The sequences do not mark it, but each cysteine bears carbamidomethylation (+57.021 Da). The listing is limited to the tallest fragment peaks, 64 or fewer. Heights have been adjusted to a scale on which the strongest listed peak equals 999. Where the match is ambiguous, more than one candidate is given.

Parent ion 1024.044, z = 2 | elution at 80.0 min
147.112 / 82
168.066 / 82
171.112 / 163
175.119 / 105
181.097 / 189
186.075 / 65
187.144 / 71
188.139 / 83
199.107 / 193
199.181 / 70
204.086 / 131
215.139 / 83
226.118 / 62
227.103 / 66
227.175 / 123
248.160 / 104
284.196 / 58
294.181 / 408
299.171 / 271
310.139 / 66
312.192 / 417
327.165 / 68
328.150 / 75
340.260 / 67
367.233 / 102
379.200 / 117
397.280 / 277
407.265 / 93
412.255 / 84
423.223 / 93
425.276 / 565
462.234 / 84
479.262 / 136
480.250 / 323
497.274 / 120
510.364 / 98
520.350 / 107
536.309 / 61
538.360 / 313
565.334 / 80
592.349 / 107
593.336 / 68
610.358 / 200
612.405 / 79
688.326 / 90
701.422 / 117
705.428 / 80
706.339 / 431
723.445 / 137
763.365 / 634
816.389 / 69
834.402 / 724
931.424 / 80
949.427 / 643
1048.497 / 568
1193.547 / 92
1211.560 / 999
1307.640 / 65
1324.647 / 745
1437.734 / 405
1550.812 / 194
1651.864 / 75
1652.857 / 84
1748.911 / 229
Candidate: IGQPTLLLYVDAGPETMTK
Est. probability: 0.99
Molecular formula: C92H151N21O29S | Calculated monoisotopic mass: 2046.0707 Da | Residues whose order the peaks leave open: I1-G2, P14-E15
Assignments:
mz,ion
147.11,y1
248.16,y2
379.20,y3
480.25,y4
706.34,y6
763.37,y7
834.40,y8
949.43,y9
1048.50,y10
1211.56,y11
1324.65,y12
1437.73,y13
1550.81,y14
1651.86,y15
1748.91,y16
171.11,b2
299.17,b3
497.27,b5
610.36,b6
723.45,b7
462.23,y4-H2O
688.33,y6-H2O
816.39,y8-H2O
931.42,y9-H2O
1193.55,y11-H2O
479.26,b5-H2O
592.35,b6-H2O
593.34,b6-NH3
705.43,b7-H2O
181.10,internal-PT-H2O
187.14,internal-TL-CO
199.11,internal-PT
199.18,internal-LL-CO
215.14,internal-TL
226.12,internal-QP
227.10,internal-PE
227.18,internal-LL
294.18,internal-PTL-H2O
310.14,internal-PET-H2O
312.19,internal-PTL
327.17,internal-QPT
328.15,internal-PET
340.26,internal-LLL
425.28,internal-PTLL
538.36,internal-PTLLL
701.42,internal-PTLLLY
1652.86,y15 iso1

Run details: The analysed material came from Ovis aries. Experimental condition: strain: hair sheep. Enzyme used for proteolysis: trypsin. The measurements were made on Q Exactive Plus.